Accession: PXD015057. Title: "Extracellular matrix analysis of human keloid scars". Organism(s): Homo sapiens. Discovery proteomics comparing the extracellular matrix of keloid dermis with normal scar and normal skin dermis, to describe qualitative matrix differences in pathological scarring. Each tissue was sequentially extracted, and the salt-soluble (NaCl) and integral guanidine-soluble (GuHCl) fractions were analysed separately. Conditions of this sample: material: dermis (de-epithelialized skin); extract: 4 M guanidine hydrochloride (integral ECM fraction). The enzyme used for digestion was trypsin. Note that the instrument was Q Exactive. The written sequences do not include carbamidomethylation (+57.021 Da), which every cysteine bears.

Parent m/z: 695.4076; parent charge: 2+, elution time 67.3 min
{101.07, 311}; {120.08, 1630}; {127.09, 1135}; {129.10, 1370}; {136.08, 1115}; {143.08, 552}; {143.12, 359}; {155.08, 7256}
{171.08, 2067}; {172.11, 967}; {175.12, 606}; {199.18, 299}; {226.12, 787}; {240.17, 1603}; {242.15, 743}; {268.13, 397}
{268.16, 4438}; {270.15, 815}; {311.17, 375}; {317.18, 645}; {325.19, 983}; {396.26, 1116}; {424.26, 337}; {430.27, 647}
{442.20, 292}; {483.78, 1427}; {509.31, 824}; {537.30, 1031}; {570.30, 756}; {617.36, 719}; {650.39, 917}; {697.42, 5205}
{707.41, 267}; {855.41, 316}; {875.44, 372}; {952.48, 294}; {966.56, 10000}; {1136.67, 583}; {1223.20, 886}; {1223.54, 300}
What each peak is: 127.09 int. PG-28; 129.10 a2; 143.08 int. P[Oxidation]G-28; 155.08 int. PG; 171.08 int. P[Oxidation]G; 242.15 y2-18; 268.16 int. PGL; 270.15 int. P[Oxidation]GV; 311.17 b4; 317.18 y3; 396.26 a5; 424.26 b5; 430.27 y4; 483.78 y10(2+); 509.31 a6; 537.30 b6; 617.36 y13(2+); 697.42 y7; 966.56 y10; 1136.67 y12
Leading candidate: GVPGLP[Oxidation]GVPGLLGP[Oxidation]K
Est. probability: 75%
Close rivals: something else, probability 25%